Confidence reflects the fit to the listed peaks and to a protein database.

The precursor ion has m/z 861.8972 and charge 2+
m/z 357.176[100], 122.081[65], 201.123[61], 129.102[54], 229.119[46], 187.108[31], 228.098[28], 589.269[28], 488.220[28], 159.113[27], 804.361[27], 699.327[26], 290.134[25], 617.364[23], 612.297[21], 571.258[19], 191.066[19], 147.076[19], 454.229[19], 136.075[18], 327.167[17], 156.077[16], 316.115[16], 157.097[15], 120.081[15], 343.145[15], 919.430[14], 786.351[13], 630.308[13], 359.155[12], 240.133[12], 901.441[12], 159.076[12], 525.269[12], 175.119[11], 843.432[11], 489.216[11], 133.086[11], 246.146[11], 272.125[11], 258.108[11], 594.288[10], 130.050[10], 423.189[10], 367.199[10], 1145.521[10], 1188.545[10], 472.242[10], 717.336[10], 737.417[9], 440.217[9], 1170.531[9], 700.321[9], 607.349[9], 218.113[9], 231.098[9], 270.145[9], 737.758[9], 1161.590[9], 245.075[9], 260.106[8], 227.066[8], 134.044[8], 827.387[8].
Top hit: DIQMTQSPSSLSASVGD
Match confidence: 0.99
Modifications: none | Calculated mass: 1721.7778 Da | Intensity explained: 56% | Bonds covered: 10 of 16 | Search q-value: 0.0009 | Neutral mass: 1721.780 Da
Fragment annotation: 129.10 VG-CO internal | 134.04 y_1 | 157.10 VG internal | 159.08 SA internal | 159.11 SV-CO internal | 187.11 SV internal | 191.07 y_2 | 201.12 a_2 | 229.12 b_2 | 260.11 QM internal | 272.13 y_3-H2O | 290.13 y_3 | 357.18 b_3 | 359.16 y_4-H2O | 472.24 PSSLS internal | 488.22 b_4 | 489.22 QMTQ internal | 571.26 b_5-H2O | 589.27 b_5 | 630.31 y_7-H2O | 699.33 b_6-H2O | 717.34 b_6 | 786.35 b_7-H2O | 804.36 b_7 | 901.44 y_10-H2O | 919.43 y_10 | 1170.53 b_11-H2O | 1188.55 b_11

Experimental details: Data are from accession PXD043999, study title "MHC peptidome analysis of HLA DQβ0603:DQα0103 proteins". Sampled organism(s): Homo sapiens. The sample: material: EBV-transformed B cell line, HLA-DQ peptidome. The peptides were not produced by a protease digestion step. Mass spectrometer Q Exactive, fragmentation HCD.